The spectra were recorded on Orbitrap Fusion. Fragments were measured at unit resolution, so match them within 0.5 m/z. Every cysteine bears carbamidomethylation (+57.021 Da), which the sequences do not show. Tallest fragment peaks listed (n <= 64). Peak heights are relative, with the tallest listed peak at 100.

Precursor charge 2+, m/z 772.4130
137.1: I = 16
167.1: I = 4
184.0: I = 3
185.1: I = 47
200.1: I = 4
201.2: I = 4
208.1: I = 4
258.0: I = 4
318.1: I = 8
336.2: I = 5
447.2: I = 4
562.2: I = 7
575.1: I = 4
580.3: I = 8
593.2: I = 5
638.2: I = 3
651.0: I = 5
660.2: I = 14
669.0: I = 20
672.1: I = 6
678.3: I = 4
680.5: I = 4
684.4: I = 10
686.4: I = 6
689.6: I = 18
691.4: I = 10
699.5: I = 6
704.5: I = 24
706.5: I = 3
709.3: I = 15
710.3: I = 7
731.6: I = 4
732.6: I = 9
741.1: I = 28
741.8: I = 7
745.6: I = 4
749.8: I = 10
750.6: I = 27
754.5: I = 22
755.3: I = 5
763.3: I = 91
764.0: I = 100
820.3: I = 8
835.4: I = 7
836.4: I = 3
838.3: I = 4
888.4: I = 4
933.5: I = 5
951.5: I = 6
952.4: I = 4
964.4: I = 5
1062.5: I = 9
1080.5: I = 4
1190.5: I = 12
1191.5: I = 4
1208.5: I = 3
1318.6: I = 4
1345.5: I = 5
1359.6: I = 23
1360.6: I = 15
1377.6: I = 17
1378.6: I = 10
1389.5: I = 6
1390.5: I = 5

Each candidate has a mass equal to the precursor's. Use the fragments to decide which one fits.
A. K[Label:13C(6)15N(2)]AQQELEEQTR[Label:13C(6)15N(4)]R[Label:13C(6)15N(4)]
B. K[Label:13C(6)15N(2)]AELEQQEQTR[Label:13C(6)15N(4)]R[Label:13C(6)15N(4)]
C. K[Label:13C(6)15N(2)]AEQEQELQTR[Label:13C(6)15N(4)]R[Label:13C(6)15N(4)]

K[Label:13C(6)15N(2)]AQQELEEQTR[Label:13C(6)15N(4)]R[Label:13C(6)15N(4)], choice A. How many b and y ions match? 17 for A, 10 for B and 8 for C.

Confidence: confident, 99%
Annotation: [(167.1, "y1-H2O"), (185.1, "y1"), (208.1, "b2"), (318.1, "b3-H2O"), (336.2, "b3"), (447.2, "b4-NH3"), (562.2, "y4-H2O"), (575.1, "b5-H2O"), (580.3, "y4"), (593.2, "b5"), (669.0, "y10++"), (678.3, "a6"), (691.4, "y5-H2O"), (704.5, "y11++"), (706.5, "b6"), (709.3, "y5"), (710.3, "y5 iso1"), (763.3, "prec-H2O++"), (820.3, "y6-H2O"), (835.4, "b7"), (836.4, "b7 iso1"), (838.3, "y6"), (933.5, "y7-H2O"), (951.5, "y7"), (952.4, "y7 iso1"), (964.4, "b8"), (1062.5, "y8-H2O"), (1080.5, "y8"), (1190.5, "y9-H2O"), (1208.5, "y9"), (1318.6, "y10-H2O"), (1359.6, "b11"), (1360.6, "b11 iso1"), (1389.5, "y11-H2O")]